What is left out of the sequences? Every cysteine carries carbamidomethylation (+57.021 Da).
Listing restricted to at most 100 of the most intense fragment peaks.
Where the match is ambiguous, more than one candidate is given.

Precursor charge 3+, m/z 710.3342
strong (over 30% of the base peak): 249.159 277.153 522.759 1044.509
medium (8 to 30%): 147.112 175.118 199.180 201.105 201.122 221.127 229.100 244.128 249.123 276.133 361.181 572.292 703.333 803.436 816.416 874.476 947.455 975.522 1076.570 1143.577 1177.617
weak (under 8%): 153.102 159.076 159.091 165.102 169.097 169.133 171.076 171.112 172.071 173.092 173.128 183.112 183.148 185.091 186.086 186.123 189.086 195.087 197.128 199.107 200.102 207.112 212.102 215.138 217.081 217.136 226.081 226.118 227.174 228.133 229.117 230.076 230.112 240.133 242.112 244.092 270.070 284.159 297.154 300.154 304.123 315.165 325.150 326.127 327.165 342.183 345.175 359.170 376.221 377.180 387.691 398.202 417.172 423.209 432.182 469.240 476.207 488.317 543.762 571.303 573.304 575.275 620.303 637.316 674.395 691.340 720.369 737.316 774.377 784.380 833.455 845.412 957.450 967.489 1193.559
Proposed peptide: TFQTAAATAATSAAQGTFQGNN
Match confidence: 0.90
PTMs: none
Formula: C89H137N27O34
Theoretical neutral mass: 2127.9821 Da
Explained intensity: 11%
Cleavages seen: 8 of 21
Protein match: Secretory carrier-associated membrane protein (SCAMP2, A0A671X9Q5)
Protein's organism: Sparus aurata
Measured neutral mass: 2127.981 Da
Order taken from the database: T1-F2, T4-A6, T8-A13, A14-Q15, G16-F18, G20-N22
What each peak is:
- a2, 221.127
- y2-NH3, 230.076
- b2, 249.123
- y3, 304.123
- b3-H2O, 359.170
- b3, 377.180
- y4, 432.182
- b6, 620.303
- b7, 691.340
- y7, 737.316
- b8-H2O, 774.377
- b9-H2O, 845.412
- b13, 1193.559
Probable co-eluting peptide: YIVPMIQVDGER (2+), giving y1 175.118, b2 277.153, y3 361.181, b3 376.221, y4 476.207, y5 575.275, y6 703.333, y7 816.416, y8 947.455, y9 1044.509, y10 1143.577

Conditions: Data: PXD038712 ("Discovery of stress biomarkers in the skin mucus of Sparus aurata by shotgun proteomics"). The specimen is from Sparus aurata. Sample details: material: skin mucus; treatment: hypoxia. Proteins were proteolysed with trypsin. For these measurements the instrument was Q Exactive.